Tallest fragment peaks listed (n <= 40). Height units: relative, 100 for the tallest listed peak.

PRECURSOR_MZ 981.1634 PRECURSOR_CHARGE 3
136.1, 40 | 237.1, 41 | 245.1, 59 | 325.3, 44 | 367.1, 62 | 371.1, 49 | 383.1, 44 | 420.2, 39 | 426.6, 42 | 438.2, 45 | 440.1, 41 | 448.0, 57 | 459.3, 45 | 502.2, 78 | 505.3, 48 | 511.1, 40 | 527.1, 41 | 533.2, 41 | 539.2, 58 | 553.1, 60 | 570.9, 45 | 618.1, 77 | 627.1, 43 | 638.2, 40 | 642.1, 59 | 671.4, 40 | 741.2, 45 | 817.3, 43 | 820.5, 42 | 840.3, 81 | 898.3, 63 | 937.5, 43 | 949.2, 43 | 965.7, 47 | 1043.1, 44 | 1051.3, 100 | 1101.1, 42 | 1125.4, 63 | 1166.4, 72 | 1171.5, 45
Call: DSPASLAVVPFSAVGITYNN(deam)YGVLGWSR
Confidence in the match: 0.20
Runners-up: DSPASLAVVPFSAVGITYN(deam)NYGVLGWSR [0.15]
Labelled peaks (best match):
- y3, 448.0
- y4, 505.3
- y5, 618.1
- y10, 1166.4
- y19++, 1051.3
- y20++, 1101.1
- b4, 371.1
- b7, 642.1
- b8, 741.2
- b9, 840.3
- b12, 1171.5
- b14++, 671.4
- y8 or b10, 937.5
- immonium Y, 136.1

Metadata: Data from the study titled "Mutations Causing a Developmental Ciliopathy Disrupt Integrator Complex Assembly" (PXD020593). Species listed for the study: Drosophila melanogaster and Homo sapiens. Conditions of this sample: strain: S2. Proteolytic enzyme: trypsin. The measurements were made on Orbitrap Fusion. Low-resolution MS/MS; allow 0.5 m/z on fragment masses.